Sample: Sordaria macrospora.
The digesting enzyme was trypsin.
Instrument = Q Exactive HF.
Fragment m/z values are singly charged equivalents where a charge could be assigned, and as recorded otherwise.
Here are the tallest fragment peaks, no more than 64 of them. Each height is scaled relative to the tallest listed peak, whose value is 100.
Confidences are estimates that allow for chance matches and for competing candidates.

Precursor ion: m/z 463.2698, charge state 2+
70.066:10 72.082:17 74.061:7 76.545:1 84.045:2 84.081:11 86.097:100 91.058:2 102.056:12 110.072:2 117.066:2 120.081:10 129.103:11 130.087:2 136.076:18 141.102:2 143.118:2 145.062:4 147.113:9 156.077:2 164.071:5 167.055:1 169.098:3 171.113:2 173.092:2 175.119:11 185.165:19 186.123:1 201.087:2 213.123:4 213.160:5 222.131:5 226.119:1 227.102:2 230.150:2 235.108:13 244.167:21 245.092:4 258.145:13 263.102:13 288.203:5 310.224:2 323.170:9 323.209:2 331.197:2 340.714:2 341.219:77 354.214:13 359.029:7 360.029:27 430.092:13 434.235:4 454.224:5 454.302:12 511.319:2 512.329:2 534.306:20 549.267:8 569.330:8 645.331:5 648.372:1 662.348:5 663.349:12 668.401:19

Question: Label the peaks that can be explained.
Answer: 147.11 [y1 +K], 244.17 [y2 +P], 341.22 [y3 +P], 454.30 [y4 +I], 569.33 [y5 +D], 668.40 [y6 +V], 145.06 [b2 +SG], 258.15 [b3 +I], 129.10 [y1-H2O], 130.09 [y1-NH3], 323.21 [y3-H2O], 117.07 [a2], 230.15 [a3], 143.12 [int. GI-CO], 171.11 [int. GI], 185.17 [int. IV-CO], 213.16 [int. IV], 70.07 [immonium P], 72.08 [immonium V], 84.08 [immonium K-NH3], 86.10 [immonium L/I]

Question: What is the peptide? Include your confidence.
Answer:
1) SGIVDIPPK (99%)

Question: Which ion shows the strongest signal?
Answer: The m/z 86.097 peak is immonium L/I, meaning the immonium ion of leucine or isoleucine.

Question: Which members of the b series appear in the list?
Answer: b2 and b3.

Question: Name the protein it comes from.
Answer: Eburicol 14-alpha-demethylase (SMACR_05737, A0A8S8ZRW9), residues 184 to 192.

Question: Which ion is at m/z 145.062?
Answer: m/z 145.062 represents b2, namely the first 2 residues (SG), charge 1+.